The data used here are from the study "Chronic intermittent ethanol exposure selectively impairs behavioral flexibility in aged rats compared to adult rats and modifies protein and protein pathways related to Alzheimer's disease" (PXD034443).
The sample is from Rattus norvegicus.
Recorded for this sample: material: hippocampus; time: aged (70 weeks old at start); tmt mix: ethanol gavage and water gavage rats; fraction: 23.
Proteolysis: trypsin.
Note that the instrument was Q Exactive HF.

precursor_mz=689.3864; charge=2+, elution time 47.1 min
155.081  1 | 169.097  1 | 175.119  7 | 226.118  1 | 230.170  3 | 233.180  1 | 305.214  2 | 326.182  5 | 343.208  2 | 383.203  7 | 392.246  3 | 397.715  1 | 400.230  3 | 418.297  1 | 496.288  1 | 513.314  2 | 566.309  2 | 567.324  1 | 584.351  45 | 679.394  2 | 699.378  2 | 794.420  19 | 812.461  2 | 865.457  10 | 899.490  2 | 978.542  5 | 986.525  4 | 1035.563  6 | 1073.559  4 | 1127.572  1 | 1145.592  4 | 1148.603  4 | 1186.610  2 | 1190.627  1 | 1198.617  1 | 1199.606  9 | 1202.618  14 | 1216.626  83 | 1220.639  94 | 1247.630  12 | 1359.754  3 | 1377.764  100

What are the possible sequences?
[+304.2071]-SSSLDALGPAR
Chance of being right: 0.99
Next best: -

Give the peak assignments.
| m/z | ion |
|---|---|
| 175.119 | y1 |
| 226.118 | internal GPA |
| 305.214 | intact tag |
| 326.182 | y3-17 |
| 343.208 | y3 |
| 383.203 | y4-17 |
| 392.246 | b1 |
| 400.230 | y4 |
| 496.288 | y5-17 |
| 513.314 | y5 |
| 566.309 | b3 |
| 567.324 | y6-17 |
| 584.351 | y6 |
| 679.394 | b4 |
| 699.378 | y7 |
| 794.420 | b5 |
| 812.461 | y8 |
| 865.457 | b6 |
| 899.490 | y9 |
| 978.542 | b7 |
| 986.525 | y10 |
| 1035.563 | b8 |
| 1377.764 | p |